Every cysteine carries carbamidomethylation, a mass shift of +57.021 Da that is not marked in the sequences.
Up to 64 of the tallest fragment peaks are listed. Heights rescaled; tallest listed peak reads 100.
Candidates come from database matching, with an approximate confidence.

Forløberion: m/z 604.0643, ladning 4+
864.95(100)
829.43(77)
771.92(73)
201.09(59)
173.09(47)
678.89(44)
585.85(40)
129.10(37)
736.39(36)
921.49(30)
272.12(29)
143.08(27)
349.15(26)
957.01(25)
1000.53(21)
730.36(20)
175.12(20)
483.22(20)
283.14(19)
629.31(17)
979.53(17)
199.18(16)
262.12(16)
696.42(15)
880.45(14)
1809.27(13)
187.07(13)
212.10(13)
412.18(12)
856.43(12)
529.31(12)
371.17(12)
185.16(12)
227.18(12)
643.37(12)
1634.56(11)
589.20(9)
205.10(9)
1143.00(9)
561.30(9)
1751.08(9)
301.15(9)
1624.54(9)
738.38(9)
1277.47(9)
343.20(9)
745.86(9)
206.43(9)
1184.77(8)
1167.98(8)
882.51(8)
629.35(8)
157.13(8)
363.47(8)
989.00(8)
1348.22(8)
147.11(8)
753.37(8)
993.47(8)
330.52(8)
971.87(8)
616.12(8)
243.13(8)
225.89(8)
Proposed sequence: AEAAASALADADADLEERLKNLR
P(correct): 0.99
Modifications: none | Calculated mass: 2412.2245 Da | Share of listed intensity explained: 60% | Source protein: Charged multivesicular body protein 2a (CHMP2A, O43633) | Position in protein: 198-220 | Protein's organism: Homo sapiens | Precursor neutral mass: 2412.228 Da
Annotation: y(15)^2+ (864.95), y(14)^2+ (829.43), y(13)^2+ (771.92), b(2) (201.09), a(2) (173.09), y(11)^2+ (678.89), y(9)^2+ (585.85), y(12)^2+ (736.39), y(16)^2+ (921.49), b(3) (272.12), internal AA (143.08), y(17)^2+ (957.01), y(18)^2+ (1000.53), y(1) (175.12), b(6)-18 (483.22), internal AD (187.07), y(15)-17^2+ (856.43), y(8)^2+ (529.31), y(10)^2+ (643.37), internal AAAS (301.15), y(21)^3+ (738.38), internal ASAL (343.20), internal LE (243.13)

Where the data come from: Biological source: Homo sapiens. Conditions of this sample: clinical group: histologically normal; time: fetal; material: ovary; extract: basic reversed-phase peptide fractionation; method: basic reversed-phase fractionation, LTQ Orbitrap Elite; fraction: 07. Digestion enzyme: trypsin. Fragmentation type: HCD.